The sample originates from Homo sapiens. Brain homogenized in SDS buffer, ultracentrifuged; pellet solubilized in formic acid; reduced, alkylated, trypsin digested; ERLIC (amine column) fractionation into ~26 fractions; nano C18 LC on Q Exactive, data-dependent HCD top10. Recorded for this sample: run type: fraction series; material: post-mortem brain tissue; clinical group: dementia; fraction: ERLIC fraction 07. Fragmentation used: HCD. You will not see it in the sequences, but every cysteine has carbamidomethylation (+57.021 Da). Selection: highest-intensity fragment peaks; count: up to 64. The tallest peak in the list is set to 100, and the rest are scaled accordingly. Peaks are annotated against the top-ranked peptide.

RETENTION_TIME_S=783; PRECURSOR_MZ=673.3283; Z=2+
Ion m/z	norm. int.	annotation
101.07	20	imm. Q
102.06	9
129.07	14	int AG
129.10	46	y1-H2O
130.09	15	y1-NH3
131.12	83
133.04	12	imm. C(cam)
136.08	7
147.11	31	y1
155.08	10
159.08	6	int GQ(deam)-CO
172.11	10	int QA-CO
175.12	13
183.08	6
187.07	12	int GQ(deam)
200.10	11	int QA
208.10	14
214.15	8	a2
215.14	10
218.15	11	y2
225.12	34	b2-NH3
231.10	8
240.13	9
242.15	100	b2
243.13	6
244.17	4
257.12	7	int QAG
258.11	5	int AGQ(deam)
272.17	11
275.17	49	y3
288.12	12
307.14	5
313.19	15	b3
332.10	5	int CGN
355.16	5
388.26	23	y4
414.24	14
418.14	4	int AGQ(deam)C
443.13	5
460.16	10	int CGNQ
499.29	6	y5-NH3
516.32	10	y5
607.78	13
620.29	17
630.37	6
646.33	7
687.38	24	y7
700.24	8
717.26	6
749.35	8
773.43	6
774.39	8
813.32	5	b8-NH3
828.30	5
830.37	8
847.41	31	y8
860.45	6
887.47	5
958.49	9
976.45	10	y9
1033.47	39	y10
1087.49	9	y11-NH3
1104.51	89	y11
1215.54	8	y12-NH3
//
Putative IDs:
- IQAGQ(deam)CGNQIGAK: uncertain, 50%
- LQAGQ(deam)CGNQIGAK: uncertain, 50%
Observed mass: 1344.642 Da